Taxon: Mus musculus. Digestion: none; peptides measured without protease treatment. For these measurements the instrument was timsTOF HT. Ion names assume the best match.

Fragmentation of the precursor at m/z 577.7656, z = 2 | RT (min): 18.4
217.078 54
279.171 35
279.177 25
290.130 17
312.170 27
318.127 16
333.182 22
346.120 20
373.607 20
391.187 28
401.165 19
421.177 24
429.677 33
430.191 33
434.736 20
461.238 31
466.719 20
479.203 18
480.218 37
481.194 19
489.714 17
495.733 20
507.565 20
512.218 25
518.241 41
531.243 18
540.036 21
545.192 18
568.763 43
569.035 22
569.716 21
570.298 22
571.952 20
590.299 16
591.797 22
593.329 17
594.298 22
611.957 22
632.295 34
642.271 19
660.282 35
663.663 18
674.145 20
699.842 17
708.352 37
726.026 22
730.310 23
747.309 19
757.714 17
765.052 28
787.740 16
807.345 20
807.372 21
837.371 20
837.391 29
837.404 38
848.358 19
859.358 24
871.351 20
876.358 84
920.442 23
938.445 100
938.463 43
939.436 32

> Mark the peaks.
| m/z | ion |
|---|---|
| 279.171 | y2 |
| 593.329 | y5 |
| 708.352 | y6 |
| 837.404 | y7 |
| 938.445 | y8 |
| 217.078 | b2 |
| 318.127 | b3 |
| 747.309 | b7 |
| 876.358 | b8 |
| 512.218 | b9++ |
| 920.442 | y8-H2O |
| 518.241 | y9-H2O++ |
| 429.677 | b8-H2O++ |
| 290.130 | a3 |
| 848.358 | a8 |
| 568.763 | precursor-H2O++ |
| 430.191 | internal EDKG |

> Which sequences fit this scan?
TDTEDKGEFL (confidence 0.99)

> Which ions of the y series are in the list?
y2, y5, y6, y7 and y8.